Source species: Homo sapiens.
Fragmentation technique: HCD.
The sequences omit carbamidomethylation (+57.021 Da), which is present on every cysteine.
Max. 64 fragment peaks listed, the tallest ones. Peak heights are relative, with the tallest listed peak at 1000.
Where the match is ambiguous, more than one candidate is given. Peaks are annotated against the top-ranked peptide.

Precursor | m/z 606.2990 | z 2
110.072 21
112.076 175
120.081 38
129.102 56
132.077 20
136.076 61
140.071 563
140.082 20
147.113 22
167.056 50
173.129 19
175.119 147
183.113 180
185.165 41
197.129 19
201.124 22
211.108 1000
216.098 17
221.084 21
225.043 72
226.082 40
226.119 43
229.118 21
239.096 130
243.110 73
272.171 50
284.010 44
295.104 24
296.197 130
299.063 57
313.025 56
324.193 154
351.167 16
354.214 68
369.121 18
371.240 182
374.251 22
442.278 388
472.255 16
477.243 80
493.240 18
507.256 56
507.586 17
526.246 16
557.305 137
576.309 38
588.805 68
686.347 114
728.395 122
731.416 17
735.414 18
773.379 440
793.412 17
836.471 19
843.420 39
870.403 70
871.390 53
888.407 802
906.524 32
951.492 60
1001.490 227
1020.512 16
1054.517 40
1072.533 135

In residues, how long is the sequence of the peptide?
11 residues long.

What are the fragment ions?
y1 +R at 175.119; y3 +PV at 371.240; y4 +A at 442.278; y5 +D at 557.305; y6 +E at 686.347; y7 +S at 773.379; y8 +D at 888.407; y9 +L at 1001.490; y10 +A at 1072.533; b1 +[Acetyl]-P at 140.071; b2 +A at 211.108; b3 +L at 324.193; b5 +DS at 526.246; y3-NH3 at 354.214; y8-H2O at 870.403; y10-H2O at 1054.517; a1 at 112.076; a2 at 183.113; a3 at 296.197; int(PV) at 197.129; int(LD-CO) at 201.124; int(LD) at 229.118

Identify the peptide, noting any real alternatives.
[Acetyl]-PALDSEDAPVR
ID confidence: almost certain
Alternatives: nothing close

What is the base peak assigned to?
The signal at m/z 211.108 corresponds to b2, namely the first 2 residues (PA), charge 1+.

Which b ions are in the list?
b1, b2, b3 and b5.